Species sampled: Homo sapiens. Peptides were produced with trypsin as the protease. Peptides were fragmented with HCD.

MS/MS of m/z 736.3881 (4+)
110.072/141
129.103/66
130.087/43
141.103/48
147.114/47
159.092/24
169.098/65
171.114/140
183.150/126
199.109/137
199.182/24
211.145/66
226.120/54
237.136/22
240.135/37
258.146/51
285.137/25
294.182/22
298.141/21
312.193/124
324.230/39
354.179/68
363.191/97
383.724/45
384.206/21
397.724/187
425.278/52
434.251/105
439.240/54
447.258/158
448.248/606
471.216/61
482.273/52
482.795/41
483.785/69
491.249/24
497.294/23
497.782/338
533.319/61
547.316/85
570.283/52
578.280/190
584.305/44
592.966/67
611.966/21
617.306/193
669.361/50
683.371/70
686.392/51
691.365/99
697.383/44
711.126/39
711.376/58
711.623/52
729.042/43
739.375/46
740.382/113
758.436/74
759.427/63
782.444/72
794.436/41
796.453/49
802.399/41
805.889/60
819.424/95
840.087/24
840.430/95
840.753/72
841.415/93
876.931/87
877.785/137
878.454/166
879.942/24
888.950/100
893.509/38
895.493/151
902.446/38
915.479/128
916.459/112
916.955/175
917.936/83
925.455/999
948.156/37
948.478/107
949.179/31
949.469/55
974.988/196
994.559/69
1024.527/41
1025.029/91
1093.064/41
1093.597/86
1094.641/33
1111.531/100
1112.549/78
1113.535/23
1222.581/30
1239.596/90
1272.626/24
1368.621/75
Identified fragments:
147.11,y(1)
363.19,y(3)
491.25,y(4)
578.28,y(5)
691.37,y(6)
819.42,y(7)
948.48,y(8)
1111.53,y(9)
1239.60,y(10)
1368.62,y(11)
805.89,y(13) 2+
841.42,y(14) 2+
876.93,y(15) 2+
925.46,y(16) 2+
617.31,y(16) 3+
974.99,y(17) 2+
1024.53,y(18) 2+
1093.06,y(19) 2+
729.04,y(19) 3+
840.09,y(21) 3+
877.79,y(22) 3+
915.48,y(23) 3+
711.13,y(24) 4+
199.11,b(2)
312.19,b(3)
425.28,b(4)
758.44,b(6)
895.49,b(7)
448.25,b(7) 2+
994.56,b(8)
497.78,b(8) 2+
547.32,b(9) 2+
129.10,y(1)-H2O
130.09,y(1)-NH3
258.15,y(2)-H2O
802.40,y(7)-NH3
1222.58,y(10)-NH3
916.46,y(16)-H2O 2+
916.96,y(16)-NH3 2+
294.18,b(3)-H2O
439.24,b(7)-H2O 2+
171.11,a(2)
141.10,int. PA-CO
169.10,int. PA
183.15,int. PI-CO
211.15,int. PI
237.14,int. HV
240.14,int. PAA
285.14,int. FH
324.23,int. PII
354.18,int. PAAN
384.21,int. FHV
471.22,int. WFH
482.27,int. PAANK
570.28,int. WFHV
584.31,int. IWFH
794.44,int. PIIWFH
110.07,Imm-H
159.09,Imm-W
711.38,y(24) 4+ M+1
711.62,y(24) 4+ M+2
1025.03,y(18) 2+ M+1
Peptide: TPIIWFHVVPAANKEQYEQLSQSEK - very high, 99%
Chemical formula: C135H204N34O40 | Precursor error: +8.8 ppm | Backbone bonds with an ion: 21 of 24 | From protein: Partitioning defective 3 homolog (PARD3, Q8TEW0) | Taxon: Homo sapiens | Measured neutral mass: 2941.523 Da | Order not fixed by the main ion series: W5-F6, N13-K14, S23-E24